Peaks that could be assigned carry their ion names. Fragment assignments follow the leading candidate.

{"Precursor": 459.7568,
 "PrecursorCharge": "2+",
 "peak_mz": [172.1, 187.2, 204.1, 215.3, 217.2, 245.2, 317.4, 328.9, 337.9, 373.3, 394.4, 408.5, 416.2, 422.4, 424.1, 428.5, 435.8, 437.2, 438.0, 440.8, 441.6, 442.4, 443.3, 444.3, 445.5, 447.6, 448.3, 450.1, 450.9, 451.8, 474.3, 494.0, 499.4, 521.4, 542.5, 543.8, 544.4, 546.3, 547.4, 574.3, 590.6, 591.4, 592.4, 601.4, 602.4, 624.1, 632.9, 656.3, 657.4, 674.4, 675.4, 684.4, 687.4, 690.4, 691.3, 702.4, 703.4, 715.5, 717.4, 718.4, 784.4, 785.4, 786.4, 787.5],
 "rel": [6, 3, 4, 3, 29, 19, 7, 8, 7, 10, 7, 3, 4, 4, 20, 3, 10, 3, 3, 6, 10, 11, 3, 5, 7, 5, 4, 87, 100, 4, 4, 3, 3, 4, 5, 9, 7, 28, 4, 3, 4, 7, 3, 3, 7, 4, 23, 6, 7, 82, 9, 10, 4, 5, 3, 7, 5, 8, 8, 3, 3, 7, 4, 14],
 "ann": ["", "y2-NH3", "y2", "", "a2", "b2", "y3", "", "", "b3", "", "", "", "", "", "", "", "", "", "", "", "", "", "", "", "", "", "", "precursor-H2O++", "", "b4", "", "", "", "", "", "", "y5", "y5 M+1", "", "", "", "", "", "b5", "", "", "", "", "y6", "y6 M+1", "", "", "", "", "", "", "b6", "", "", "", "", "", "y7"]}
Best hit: MLQTQLGK (very strong, 99%)
Calculated monoisotopic mass: 917.5004 Da | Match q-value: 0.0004 | Neutral mass: 917.499 Da

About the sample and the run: The sample analysed here came from Magallana gigas. Sample conditions: material: gill mitochondria; extract: phosphoprotein-enriched mitochondrial proteins. Digestion enzyme: trypsin. Expect fragment mass errors of up to 0.5 m/z.